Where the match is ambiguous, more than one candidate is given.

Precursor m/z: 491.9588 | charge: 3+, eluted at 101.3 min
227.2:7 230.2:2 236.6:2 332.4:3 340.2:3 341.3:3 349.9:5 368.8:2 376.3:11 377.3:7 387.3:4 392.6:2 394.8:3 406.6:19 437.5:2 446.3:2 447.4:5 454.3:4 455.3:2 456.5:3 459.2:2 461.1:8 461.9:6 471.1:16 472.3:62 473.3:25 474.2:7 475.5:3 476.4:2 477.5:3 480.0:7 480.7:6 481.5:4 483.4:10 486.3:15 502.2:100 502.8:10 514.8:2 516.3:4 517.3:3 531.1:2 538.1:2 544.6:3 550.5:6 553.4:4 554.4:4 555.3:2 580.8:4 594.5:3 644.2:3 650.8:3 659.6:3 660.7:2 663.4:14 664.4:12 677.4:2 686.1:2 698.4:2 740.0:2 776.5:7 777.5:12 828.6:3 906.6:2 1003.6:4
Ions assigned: y5++ at 332.4 | y3+ at 387.3 | b5++ at 406.6 | b6-H2O++ at 471.1 | b2+ at 472.3 | b2+ M+1 at 473.3 | b6++ at 480.0 | parent-H2O+++ at 486.3 | y8++ at 502.2 | y4+ at 516.3 | y5+ at 663.4 | b4+ at 698.4 | y6+ at 776.5
Ranking:
* NK[+229.1629]PEIFEVIR	0.95
Molecular formula: C65[13C]4H113N16[15N]O18
Monoisotopic mass: 1472.8554 Da
Error: -0.6 ppm
Share of listed intensity explained: 57%
Bond coverage: 5 of 9
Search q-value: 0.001
Protein match: Protein unc-13 homolog B (UNC13B, O14795)
Order not fixed by the main ion series: N1-K2, P3-E4, V8-R10

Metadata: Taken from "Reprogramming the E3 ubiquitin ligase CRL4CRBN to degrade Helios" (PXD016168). Source organism: Homo sapiens. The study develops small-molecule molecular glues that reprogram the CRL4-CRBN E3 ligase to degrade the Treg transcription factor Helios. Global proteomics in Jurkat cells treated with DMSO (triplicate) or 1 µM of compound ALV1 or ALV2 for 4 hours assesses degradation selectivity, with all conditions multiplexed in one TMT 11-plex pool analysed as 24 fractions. Sample details: run type: fraction series; strain: Jurkat; material: cells; health: T-cell acute lymphoblastic leukemia cell line; time: 4 hours; tmt channels: vehicle (DMSO) x3, ALV1 1 µM, ALV2 1 µM; fraction: 12. Proteolytic enzyme: trypsin. Recorded with CID fragmentation (instrument: Orbitrap Fusion Lumos). Expect fragment mass errors of up to 0.5 m/z.